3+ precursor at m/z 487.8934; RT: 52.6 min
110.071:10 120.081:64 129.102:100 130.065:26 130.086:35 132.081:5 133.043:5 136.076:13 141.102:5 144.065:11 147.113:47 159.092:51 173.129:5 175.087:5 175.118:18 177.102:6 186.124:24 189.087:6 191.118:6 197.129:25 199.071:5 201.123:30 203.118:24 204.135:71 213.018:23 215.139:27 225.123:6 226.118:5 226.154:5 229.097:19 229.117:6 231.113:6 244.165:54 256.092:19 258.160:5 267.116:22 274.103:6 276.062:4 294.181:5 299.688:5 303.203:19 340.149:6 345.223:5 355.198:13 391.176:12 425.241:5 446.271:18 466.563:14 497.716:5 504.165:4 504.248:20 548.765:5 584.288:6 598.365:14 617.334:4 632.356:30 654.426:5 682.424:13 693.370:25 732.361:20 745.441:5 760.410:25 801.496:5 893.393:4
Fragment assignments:
120.081,Imm-F
129.102,y1-H2O+
130.086,y1-NH3+
133.043,Imm-C(cam)
147.113,y1+
159.092,Imm-W
186.124,y2-H2O+
204.135,y2+
231.113,b2-CH4SO+
267.116,a2+
303.203,y3+
391.176,internal GFW
466.563,precursor-CH4SO+++
548.765,y9++
584.288,y10++
693.370,y6+
Best match: M[+15.9949]FAC[+57.0215]DKGFWVGK
Chance of being right: 99%
Calculated monoisotopic mass: 1460.6581 Da
Error: +0.2 ppm
Intensity explained: 46%
Bond coverage: 6 of 11
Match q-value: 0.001
Measured neutral mass: 1460.658 Da
Order not shown by the fragments: M1-F2, C4-K6, G7-W9

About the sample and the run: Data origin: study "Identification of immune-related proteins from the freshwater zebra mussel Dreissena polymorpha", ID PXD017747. Organism(s): Dreissena polymorpha. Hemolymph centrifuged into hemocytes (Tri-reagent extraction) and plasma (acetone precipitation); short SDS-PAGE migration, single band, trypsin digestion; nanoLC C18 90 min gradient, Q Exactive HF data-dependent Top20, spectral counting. The protein sample was treated with trypsin for digestion. Data were collected on Q Exactive HF.